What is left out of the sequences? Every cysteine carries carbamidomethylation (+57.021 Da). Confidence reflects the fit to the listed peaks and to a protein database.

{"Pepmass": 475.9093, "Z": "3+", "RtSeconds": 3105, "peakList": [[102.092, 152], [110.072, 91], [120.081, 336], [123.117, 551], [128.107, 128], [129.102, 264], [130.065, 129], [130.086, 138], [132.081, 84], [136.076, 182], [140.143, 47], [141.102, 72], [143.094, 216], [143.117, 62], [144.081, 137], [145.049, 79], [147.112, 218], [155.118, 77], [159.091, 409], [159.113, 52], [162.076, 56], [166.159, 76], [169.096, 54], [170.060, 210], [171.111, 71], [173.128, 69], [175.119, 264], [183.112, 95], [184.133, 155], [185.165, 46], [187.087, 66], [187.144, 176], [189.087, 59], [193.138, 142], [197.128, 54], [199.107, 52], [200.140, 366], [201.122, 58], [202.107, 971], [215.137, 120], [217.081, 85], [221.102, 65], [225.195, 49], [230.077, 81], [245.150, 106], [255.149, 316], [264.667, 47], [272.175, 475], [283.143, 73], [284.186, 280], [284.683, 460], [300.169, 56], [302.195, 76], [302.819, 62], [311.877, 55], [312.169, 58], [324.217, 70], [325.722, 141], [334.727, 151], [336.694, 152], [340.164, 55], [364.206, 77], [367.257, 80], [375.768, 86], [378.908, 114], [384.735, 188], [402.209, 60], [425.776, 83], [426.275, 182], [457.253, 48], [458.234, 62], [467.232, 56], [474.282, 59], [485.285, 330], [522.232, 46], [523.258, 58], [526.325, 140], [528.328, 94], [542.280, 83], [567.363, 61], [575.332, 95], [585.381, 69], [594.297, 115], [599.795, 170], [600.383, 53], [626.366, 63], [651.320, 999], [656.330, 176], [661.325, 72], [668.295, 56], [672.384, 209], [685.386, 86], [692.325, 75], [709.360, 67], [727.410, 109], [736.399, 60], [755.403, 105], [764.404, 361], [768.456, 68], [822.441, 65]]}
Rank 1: NIDNFLNRYEK [90%]
Elemental formula: C63H96N18O20
Calculated mass: 1424.7048 Da
Backbone bonds with an ion: 6 of 10
From protein: Rho-associated protein kinase 2 (Rock2, P70336)
Observed mass: 1424.706 Da
Stretches of unproven order: N4-F5, N7-E10
Matched peaks: 120.08: Imm-F | 129.10: y(1)-H2O | 130.09: y(1)-NH3 | 136.08: Imm-Y | 147.11: y(1) | 200.14: a(2) | 542.28: y(8)++ | 599.80: y(9)++ | 656.33: y(10)++ | 692.33: y(5)-NH3 | 709.36: y(5) | 822.44: y(6)

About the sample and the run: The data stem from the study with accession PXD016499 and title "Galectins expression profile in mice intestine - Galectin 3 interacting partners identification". The specimen is from Mus musculus. Experimental condition: strain: C57BL/6; material: jejunum enterocytes. The proteins were cleaved with trypsin. For these spectra the fragmentation method was HCD.